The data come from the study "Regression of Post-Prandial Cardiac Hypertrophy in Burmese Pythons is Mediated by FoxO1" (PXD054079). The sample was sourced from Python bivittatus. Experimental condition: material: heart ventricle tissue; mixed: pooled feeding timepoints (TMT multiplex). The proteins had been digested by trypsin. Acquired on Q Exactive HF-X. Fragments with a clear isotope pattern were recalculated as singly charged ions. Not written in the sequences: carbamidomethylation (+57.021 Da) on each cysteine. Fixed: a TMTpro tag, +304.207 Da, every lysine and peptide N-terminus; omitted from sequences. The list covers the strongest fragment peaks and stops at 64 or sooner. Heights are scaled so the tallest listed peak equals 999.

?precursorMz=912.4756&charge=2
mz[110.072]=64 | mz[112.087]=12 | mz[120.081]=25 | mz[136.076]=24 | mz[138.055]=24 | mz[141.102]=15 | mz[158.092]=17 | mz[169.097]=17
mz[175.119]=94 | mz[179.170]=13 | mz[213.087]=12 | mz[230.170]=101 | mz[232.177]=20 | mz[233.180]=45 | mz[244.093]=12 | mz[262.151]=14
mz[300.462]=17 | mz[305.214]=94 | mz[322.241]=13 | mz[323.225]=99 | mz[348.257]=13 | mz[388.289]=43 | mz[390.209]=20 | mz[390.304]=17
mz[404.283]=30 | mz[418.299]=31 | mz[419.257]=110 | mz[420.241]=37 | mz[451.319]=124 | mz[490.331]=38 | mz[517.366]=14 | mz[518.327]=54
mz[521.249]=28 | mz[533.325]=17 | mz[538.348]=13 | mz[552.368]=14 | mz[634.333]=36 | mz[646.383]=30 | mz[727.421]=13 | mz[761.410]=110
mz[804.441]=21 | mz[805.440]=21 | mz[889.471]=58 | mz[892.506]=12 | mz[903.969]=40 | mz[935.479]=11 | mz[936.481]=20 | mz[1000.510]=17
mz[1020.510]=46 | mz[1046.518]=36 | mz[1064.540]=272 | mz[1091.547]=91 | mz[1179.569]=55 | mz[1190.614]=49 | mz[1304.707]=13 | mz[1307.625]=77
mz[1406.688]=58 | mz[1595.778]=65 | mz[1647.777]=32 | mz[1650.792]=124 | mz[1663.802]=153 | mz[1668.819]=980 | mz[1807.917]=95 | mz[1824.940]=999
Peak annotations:
175.12	y1
262.15	y2
390.21	y3
521.25	y4
634.33	y5
804.44	y7
935.48	y8
419.26	b1
518.33	b2
646.38	b3
761.41	b4
889.47	b5
1020.51	b6
1091.55	b7
1190.61	b8
158.09	y1-NH3
1046.52	y9-NH3
490.33	a2
903.97	parent-NH3^2+
112.09	immonium R-NH3
305.21	intact tag
805.44	y7 isotope
Rank 1: NVQDQMAVLMQSR (0.99)
Modified residues: only the fixed ones; Chemical formula: C69[13C]7H131N21[15N]2O24S2; Precursor mass error: +0.7 ppm; Backbone bonds with an ion: 12 of 12; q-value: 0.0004; From protein: Rab GTPase-binding effector protein 1 (RABEP1, A0A9F2QTP4); Species: Python bivittatus; Order taken from the database: none